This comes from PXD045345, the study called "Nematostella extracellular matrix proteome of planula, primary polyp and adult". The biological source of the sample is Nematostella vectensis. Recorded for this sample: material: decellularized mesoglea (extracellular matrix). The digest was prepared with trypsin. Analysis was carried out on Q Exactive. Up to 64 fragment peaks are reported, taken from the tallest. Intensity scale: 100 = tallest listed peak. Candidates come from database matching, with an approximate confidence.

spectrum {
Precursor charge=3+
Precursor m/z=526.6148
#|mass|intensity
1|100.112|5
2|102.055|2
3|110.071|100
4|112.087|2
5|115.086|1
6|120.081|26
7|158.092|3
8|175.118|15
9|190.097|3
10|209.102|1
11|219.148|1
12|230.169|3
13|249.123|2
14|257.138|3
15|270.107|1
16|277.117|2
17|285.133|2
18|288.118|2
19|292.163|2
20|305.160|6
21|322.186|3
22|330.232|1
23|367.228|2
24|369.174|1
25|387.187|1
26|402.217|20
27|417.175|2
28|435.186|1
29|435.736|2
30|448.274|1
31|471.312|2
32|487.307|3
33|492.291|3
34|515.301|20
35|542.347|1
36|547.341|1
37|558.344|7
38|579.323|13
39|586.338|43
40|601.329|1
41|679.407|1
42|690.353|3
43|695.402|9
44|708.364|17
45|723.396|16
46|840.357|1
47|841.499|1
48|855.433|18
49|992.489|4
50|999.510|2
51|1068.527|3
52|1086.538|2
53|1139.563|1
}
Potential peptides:
#1 [+229.1629]-GDLAHFESAVFR, 0.99
Mods: a TMT 6/10/11-plex tag on the N-terminus
Formula: C69[13C]4H109N18[15N]O20
Theoretical neutral mass: 1576.8201 Da
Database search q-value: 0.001
Residues the ladder does not order: G1-D2, A9-V10
Explained peaks:
immonium E 102.06
immonium H 110.07
immonium R-NH3 112.09
immonium F 120.08
y1-NH3 158.09
y1 175.12
int(AH) 209.10
tag ion 230.17
int(FE-CO) 249.12
int(HF-CO) 257.14
int(ESA-H2O) 270.11
int(FE) 277.12
int(HF) 285.13
int(ESA) 288.12
y2-NH3 305.16
y2 322.19
int(ESAV) 387.19
b2 402.22
int(FESA) 435.19
b6 2+ 435.74
a3 487.31
y4 492.29
b3 515.30
a4 558.34
y5 579.32
b4 586.34
y6-H2O 690.35
a5 695.40
y6 708.36
b5 723.40
y7 855.43
y8 992.49
b7 999.51
b8-H2O 1068.53
b8 1086.54
b9-H2O 1139.56